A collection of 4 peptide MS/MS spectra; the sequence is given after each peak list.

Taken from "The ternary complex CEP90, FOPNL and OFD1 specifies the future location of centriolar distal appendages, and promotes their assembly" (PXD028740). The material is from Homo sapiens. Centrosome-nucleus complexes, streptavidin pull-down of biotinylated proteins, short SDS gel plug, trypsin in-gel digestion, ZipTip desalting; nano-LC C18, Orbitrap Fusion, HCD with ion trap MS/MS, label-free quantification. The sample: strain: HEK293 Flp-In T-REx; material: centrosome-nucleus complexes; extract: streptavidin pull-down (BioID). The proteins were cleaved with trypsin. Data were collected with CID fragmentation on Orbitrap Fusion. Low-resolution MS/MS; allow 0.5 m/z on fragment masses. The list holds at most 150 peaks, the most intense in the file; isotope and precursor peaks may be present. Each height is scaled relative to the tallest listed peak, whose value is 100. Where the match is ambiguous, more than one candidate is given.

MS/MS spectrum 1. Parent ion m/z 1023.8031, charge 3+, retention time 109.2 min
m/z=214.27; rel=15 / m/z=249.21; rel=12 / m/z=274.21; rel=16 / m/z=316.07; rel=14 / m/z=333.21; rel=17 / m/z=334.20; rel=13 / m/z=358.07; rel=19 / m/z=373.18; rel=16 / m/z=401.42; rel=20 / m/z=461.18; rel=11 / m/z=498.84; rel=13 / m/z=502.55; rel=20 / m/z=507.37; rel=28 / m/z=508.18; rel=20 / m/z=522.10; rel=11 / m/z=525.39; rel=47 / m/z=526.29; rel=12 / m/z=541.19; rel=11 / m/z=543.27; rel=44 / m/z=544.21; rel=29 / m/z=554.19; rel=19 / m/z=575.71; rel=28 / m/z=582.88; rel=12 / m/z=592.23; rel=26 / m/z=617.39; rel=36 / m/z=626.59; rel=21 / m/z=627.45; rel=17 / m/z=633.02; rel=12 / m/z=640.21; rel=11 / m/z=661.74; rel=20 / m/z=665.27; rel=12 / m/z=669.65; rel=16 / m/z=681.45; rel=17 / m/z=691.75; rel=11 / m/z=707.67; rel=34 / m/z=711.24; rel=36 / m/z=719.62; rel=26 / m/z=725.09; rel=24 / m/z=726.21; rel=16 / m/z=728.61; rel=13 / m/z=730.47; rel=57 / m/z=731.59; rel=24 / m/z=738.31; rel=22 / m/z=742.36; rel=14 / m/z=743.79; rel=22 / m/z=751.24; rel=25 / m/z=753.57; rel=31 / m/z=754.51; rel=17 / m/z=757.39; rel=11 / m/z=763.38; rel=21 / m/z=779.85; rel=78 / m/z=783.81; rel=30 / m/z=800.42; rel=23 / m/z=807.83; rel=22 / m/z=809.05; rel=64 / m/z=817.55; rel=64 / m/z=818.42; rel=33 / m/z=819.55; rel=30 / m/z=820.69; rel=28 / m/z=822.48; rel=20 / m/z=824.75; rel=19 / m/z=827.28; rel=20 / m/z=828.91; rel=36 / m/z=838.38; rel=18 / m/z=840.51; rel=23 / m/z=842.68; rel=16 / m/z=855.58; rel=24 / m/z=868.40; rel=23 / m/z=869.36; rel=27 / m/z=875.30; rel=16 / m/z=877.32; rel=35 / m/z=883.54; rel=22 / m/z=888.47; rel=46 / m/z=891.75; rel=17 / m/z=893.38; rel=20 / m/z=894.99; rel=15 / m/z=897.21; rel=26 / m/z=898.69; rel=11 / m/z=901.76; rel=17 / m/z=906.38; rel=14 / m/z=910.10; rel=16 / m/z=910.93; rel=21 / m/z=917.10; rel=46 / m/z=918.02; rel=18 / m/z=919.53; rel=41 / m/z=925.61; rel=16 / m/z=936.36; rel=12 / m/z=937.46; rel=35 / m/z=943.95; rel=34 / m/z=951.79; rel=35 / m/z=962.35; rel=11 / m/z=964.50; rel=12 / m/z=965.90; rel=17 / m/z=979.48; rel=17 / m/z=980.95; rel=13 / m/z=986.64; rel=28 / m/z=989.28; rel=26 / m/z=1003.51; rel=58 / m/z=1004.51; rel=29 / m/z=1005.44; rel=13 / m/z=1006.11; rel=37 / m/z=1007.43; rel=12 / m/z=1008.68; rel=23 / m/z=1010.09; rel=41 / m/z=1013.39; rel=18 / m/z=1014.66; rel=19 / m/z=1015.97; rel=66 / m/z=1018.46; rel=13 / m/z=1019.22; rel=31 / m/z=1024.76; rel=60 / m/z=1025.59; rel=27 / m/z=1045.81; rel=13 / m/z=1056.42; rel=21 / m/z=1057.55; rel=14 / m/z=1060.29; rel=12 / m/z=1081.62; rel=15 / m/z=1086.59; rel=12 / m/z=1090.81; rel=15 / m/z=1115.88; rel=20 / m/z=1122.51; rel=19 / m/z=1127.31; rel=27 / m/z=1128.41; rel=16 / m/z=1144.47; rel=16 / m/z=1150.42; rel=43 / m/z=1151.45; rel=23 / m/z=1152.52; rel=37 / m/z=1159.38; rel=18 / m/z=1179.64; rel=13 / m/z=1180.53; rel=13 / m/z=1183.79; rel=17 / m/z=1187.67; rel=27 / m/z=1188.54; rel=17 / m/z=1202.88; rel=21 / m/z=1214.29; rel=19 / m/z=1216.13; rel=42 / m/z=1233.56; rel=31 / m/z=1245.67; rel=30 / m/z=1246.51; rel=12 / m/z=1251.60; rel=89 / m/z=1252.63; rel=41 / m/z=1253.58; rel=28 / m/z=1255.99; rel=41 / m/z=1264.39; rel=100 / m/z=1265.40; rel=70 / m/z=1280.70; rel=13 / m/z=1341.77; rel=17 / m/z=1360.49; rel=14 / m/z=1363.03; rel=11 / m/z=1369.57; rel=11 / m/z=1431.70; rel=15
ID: SGSTPLPLSGGTSSSDNSWTM(+15.99)DASIDEVVR, confident
Protein: Transcription initiation factor TFIID subunit 3 (TAF3, Q5VWG9)
Peak annotations:
mz,ion
274.21,y2
333.21,b4
373.18,y3
543.27,b6
617.39,y5
730.47,y6
731.59,y6 M+1
800.42,y7-NH3
817.55,y7
818.42,y7 M+1
822.48,b9-H2O
840.51,b9
877.32,y15^2
888.47,y8
910.10,b19^2
964.50,y17^2
1003.51,y9
1004.51,y9 M+1
1150.42,y10
1151.45,y10 M+1
1251.60,y11
1252.63,y11 M+1
1264.39,y24^2
1431.70,b16

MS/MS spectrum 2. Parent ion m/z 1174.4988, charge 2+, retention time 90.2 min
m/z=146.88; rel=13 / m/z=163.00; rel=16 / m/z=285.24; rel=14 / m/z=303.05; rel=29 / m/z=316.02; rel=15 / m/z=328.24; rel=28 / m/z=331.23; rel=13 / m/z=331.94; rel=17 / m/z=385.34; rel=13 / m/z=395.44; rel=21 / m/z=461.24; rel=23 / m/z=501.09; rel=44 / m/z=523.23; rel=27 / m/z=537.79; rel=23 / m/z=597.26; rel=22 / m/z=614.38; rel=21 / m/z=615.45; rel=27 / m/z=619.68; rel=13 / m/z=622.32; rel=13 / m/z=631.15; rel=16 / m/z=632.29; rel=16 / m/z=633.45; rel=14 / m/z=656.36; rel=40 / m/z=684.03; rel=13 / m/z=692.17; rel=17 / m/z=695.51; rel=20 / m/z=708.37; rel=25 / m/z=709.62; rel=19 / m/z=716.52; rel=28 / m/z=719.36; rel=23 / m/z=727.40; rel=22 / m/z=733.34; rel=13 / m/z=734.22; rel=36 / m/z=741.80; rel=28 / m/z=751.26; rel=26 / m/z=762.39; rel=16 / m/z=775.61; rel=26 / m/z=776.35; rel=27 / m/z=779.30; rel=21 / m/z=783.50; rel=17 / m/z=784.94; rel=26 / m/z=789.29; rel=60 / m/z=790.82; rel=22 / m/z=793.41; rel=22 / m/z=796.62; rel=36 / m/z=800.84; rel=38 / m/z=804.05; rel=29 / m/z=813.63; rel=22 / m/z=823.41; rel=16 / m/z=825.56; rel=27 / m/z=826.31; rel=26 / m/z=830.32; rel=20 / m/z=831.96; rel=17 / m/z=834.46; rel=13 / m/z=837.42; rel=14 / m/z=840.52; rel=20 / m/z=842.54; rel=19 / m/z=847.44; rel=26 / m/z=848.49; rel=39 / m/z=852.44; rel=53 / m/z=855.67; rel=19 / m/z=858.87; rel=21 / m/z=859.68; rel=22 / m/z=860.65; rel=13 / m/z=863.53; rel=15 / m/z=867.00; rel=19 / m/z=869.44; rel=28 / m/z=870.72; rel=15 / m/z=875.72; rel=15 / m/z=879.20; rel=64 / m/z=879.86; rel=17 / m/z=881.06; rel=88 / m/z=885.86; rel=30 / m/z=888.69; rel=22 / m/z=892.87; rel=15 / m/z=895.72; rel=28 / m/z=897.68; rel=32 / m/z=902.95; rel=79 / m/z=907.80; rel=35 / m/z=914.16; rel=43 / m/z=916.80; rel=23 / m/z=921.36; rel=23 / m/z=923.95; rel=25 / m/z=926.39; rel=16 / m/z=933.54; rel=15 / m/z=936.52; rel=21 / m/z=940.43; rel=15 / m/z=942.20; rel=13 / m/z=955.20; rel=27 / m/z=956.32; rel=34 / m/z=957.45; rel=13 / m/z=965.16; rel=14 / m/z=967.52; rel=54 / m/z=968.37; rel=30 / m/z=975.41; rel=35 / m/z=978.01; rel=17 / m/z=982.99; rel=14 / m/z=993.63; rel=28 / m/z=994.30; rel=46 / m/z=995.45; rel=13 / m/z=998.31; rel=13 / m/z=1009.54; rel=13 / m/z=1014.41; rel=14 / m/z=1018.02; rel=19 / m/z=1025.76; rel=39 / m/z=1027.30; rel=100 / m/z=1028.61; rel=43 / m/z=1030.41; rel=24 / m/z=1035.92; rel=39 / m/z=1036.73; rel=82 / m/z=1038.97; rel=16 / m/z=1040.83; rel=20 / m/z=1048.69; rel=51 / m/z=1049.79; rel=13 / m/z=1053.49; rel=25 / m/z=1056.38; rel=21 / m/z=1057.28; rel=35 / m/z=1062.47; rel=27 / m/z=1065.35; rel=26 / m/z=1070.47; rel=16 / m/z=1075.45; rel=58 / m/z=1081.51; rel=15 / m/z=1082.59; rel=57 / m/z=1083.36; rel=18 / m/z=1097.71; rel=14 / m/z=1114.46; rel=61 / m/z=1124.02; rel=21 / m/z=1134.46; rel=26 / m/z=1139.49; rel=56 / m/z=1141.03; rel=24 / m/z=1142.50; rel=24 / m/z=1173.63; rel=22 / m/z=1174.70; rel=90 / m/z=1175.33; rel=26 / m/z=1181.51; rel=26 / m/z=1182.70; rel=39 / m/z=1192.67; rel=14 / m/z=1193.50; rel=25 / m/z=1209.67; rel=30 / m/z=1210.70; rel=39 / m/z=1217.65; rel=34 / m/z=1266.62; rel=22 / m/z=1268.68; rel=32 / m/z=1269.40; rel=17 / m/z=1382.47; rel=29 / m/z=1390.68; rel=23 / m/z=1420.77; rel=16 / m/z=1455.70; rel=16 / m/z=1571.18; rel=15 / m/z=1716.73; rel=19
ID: NSESTLFDSVEGDGAMM(+15.99)EEGVK, fairly confident / NSESTLFDSVEGDGAM(+15.99)MEEGVK, doubtful
The doubt is over which residue is modified.
Protein: Transcription termination factor 1 (TTF1, Q15361)
Peak annotations (top candidate):
mz,ion
285.24,y3-H2O
303.05,y3 or a3
331.23,b3
614.38,b6-H2O
615.45,b6-NH3
632.29,b6
708.37,y6
762.39,b7-NH3
779.30,b7
967.52,y9
968.37,y9 M+1
1009.54,y19^2
1062.47,b10-H2O
1082.59,y10
1139.49,y11
1209.67,b11
1266.62,b12
1268.68,y12
1716.73,y16

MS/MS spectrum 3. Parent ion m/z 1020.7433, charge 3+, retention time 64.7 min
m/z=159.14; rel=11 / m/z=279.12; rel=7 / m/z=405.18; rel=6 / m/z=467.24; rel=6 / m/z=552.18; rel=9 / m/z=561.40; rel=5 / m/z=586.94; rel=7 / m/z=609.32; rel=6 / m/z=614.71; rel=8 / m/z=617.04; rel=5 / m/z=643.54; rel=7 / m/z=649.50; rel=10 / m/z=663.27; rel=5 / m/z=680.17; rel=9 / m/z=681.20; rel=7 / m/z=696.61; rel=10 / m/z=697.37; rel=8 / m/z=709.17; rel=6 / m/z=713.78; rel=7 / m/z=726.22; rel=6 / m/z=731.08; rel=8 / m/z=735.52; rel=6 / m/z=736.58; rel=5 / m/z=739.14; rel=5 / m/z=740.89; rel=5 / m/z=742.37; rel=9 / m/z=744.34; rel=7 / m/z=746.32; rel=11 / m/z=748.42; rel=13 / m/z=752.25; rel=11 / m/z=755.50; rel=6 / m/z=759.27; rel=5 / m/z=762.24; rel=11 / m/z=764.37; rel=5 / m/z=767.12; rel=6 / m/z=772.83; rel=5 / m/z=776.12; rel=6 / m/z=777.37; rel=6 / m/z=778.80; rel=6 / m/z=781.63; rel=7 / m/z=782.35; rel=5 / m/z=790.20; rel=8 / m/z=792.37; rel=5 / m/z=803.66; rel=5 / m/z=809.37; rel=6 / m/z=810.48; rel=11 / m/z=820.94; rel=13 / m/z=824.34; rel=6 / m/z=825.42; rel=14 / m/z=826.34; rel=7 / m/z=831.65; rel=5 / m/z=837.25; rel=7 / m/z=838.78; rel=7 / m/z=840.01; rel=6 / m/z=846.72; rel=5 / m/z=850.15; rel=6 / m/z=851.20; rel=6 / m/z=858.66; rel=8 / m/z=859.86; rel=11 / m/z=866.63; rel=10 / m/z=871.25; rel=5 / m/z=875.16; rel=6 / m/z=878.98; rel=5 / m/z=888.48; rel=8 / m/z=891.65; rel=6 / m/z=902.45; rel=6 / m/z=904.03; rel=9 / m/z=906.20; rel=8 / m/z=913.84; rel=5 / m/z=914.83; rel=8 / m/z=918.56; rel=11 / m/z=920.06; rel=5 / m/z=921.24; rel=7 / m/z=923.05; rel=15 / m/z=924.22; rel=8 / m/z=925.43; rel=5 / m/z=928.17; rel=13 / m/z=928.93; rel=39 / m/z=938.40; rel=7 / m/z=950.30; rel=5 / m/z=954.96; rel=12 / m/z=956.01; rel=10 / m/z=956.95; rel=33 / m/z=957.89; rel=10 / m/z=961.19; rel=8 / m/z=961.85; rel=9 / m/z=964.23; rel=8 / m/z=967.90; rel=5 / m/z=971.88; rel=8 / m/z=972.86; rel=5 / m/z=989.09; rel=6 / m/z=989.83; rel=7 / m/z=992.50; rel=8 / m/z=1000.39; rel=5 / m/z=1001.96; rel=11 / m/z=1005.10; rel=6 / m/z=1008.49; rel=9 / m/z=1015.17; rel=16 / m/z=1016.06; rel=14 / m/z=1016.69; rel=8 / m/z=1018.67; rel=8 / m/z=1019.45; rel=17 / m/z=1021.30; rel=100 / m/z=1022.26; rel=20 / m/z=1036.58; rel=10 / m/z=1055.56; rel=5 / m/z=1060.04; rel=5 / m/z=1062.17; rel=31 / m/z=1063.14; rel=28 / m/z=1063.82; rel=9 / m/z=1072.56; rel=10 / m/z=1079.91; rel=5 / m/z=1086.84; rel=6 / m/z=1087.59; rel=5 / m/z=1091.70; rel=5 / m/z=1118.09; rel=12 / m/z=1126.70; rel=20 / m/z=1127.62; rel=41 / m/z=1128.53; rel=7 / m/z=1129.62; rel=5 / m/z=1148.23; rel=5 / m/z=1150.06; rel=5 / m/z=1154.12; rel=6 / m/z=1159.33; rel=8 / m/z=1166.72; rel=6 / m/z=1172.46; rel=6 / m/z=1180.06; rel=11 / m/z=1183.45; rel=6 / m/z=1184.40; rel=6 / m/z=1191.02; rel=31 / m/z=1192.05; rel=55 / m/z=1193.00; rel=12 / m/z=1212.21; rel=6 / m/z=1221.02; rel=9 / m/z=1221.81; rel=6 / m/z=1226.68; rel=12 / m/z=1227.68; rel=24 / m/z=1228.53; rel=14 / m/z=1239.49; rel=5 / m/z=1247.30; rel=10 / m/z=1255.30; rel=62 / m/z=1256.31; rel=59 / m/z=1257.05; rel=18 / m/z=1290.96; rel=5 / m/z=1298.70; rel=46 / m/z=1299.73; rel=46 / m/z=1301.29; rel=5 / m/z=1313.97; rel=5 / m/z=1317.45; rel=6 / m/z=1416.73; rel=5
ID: YDWSGAEESDDENAVC(+57.02)AAQNC(+57.02)QRPC(+57.02)K, confident
Protein: Lysine-specific demethylase 5A (KDM5A, P29375)
Peak annotations:
mz,ion
159.14,immonium W
279.12,b2
552.18,b4
609.32,b5
680.17,b6
740.89,b13-H2O^2
772.83,y13-H2O^2
809.37,b7
838.78,y14^2
914.83,b16^2
938.40,b8
961.19,y16^2
1018.67,y17^2
1062.17,y18^2
1126.70,y19^2
1191.02,y20^2
1226.68,y21^2
1255.30,y22^2 or b11
1298.70,y23^2

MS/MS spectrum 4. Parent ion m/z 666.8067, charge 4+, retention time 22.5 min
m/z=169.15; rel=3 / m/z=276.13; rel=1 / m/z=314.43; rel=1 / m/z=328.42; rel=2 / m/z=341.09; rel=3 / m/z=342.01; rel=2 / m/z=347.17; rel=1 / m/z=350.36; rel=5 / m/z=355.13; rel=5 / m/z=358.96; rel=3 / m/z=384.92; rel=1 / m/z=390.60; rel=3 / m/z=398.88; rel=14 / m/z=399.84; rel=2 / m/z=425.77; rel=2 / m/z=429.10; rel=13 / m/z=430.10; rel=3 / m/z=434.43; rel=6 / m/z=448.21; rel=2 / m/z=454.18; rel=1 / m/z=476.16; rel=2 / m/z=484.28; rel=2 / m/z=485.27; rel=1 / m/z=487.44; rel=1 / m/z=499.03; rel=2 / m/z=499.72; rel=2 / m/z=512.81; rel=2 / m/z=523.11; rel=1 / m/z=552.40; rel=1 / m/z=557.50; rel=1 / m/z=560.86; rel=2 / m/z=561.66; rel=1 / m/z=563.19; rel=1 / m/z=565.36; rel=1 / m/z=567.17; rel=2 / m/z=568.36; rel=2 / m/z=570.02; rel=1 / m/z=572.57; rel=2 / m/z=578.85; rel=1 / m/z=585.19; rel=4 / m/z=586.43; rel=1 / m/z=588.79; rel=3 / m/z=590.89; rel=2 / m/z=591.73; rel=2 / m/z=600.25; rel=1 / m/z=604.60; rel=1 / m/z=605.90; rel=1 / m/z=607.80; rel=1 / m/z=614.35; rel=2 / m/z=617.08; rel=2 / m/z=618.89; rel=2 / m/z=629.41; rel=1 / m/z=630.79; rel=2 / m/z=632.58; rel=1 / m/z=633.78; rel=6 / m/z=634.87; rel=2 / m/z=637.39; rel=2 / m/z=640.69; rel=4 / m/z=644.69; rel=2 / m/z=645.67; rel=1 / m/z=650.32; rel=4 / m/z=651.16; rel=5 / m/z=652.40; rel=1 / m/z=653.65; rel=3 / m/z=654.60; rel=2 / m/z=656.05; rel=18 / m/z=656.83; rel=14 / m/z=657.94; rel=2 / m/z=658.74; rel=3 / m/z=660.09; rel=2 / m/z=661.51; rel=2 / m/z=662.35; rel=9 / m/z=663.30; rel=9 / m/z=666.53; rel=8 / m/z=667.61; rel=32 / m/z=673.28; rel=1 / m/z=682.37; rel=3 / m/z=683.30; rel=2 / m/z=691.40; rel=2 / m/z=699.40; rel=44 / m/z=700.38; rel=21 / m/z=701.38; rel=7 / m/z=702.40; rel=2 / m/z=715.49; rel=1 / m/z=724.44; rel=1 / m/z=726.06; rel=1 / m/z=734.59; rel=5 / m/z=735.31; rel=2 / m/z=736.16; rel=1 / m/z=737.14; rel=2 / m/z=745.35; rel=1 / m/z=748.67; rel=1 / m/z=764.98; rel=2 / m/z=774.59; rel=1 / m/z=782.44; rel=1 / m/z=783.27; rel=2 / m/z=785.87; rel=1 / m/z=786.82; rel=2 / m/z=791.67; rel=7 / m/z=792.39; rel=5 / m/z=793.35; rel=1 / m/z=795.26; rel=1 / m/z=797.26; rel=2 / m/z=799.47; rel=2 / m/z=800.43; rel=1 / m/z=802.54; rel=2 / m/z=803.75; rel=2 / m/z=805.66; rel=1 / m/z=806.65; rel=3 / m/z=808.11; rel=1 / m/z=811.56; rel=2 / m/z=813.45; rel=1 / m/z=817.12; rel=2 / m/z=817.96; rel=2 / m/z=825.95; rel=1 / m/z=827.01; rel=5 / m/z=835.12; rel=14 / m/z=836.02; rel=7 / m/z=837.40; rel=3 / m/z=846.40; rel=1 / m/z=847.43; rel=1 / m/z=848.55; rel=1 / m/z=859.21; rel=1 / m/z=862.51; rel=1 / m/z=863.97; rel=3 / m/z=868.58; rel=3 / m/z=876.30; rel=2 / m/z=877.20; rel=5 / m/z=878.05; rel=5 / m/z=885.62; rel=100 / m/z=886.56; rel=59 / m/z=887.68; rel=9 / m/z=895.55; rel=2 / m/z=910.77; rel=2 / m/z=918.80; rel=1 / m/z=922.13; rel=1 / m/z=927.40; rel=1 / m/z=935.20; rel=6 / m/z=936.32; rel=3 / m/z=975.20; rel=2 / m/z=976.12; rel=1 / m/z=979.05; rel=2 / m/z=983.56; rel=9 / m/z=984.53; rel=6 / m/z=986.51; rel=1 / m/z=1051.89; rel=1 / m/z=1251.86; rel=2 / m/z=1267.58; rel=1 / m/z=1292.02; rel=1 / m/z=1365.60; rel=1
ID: RPTETNPVTSNSDEEC(+57.02)NETVKEK, confident
Protein: Transcriptional regulator ATRX (ATRX, P46100)
Peak annotations:
mz,ion
355.13,b3
398.88,b7^2
484.28,b4
656.05,y17^3
662.35,parent-H2O^4
699.40,b6
734.59,y12^2
835.12,y14^2
885.62,y15^2
935.20,y16^2
983.56,y17^2